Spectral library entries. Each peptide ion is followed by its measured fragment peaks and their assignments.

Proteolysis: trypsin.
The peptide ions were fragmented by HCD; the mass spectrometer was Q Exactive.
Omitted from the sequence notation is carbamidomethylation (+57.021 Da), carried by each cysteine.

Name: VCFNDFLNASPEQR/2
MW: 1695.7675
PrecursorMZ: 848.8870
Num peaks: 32
104.161 17
120.081 36 Imm-F
141.676 19
159.091 32
168.021 20
175.119 43 y1
178.053 27
189.075 20
210.026 40
255.149 45
260.106 26 b2
272.176 100
273.184 25
300.171 22
301.572 19
387.196 24
389.694 20
529.268 28 y4
616.306 27 y5
678.531 21
678.908 23
801.386 49 y7
913.506 24
914.470 37 y8
1006.434 23
1061.536 32 y9
1153.515 35
1276.983 21
1328.682 20
1332.599 24
1333.578 22
1437.681 26 y12
ID confidence: almost certain, 99%

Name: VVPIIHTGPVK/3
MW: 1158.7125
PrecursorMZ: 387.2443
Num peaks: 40
110.072 12 Imm-H
124.040 8
129.103 18 y1-H2O
130.086 23 y1-NH3
147.113 25 y1
169.133 6
171.149 100 a2
178.053 6
183.149 73 internal PI-CO
192.999 17
199.144 19 b2
199.178 6
201.123 5
205.064 12
211.144 40 internal PI
226.155 5
239.114 5 internal HT
244.166 24
251.151 8 internal IH
310.681 6 y6-H2O++
315.198 6
319.686 8 y6++
327.204 5
343.234 7 y3
376.227 5 y7++
394.244 8
400.255 19 y4
432.769 4 y8++
461.287 5 internal PIIH
481.296 15 y9++
492.257 6
501.304 28 y5
601.347 5
619.358 9 internal PIIHTG
620.353 11 y6-H2O
638.362 30 y6
733.440 6 y7-H2O
751.447 44 y7
815.477 5
864.531 15 y8
ID confidence: almost certain, 98%